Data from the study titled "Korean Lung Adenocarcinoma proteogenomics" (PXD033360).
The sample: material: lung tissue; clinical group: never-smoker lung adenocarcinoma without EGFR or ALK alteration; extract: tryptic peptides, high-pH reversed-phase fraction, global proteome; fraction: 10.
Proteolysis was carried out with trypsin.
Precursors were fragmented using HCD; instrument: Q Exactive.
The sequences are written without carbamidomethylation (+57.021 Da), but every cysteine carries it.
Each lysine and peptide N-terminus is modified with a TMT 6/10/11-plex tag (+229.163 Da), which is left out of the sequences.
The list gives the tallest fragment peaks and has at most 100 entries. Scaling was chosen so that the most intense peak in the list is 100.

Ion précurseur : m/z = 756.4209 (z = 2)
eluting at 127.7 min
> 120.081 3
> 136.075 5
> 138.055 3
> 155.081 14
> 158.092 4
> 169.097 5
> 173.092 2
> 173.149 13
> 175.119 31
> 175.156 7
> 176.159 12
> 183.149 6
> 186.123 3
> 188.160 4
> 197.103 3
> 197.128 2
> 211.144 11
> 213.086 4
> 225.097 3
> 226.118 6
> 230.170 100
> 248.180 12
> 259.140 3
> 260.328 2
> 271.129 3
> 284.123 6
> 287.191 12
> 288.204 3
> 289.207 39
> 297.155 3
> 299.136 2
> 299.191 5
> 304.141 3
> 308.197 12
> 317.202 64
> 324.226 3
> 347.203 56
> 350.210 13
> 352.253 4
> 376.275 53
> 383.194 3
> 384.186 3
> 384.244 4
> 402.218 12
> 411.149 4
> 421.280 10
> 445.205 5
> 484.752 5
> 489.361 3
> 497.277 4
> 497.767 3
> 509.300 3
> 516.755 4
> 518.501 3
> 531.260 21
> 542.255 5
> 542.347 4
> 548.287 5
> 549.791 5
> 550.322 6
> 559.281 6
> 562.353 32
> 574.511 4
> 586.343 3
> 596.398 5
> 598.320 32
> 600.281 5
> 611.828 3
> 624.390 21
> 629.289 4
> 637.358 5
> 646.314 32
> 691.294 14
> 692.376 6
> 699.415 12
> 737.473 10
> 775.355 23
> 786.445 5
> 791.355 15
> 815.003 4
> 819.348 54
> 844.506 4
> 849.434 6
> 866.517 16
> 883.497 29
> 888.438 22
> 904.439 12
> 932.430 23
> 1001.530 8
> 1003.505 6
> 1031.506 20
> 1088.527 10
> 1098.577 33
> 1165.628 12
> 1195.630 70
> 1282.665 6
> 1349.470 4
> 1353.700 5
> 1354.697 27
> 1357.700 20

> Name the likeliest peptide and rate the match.
  SPPLLESPDATR - fairly confident

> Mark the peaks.
intact tag at 230.170 | y11 at 1195.630 | b1 at 317.202 | y3 at 347.203 | a1 at 289.207 | y10 at 1098.577 | y11^2+ at 598.320 | y6 at 646.314 | y1 at 175.119 | y7 at 775.355 | y8 at 888.438 | b4 at 624.390 | b6 at 866.517 | b9 at 1165.628 | int. PPL at 308.197 | b5 at 737.473 | int. PPLL at 421.280 | y9 at 1001.530 | int. PDA at 284.123 | int. PPLLE at 550.322 | y5 at 559.281 | int. PPLLES at 637.358 | y10^2+ at 549.791 | y5-NH3 at 542.255 | a4 at 596.398 | y4-NH3 at 445.205 | y1-NH3 at 158.092 | y6-NH3 at 629.289 | y2-NH3 at 259.140 | int. PLL at 324.226

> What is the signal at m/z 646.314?
m/z 646.314 corresponds to y6, i.e. the last 6 residues (SPDATR), charge 1+.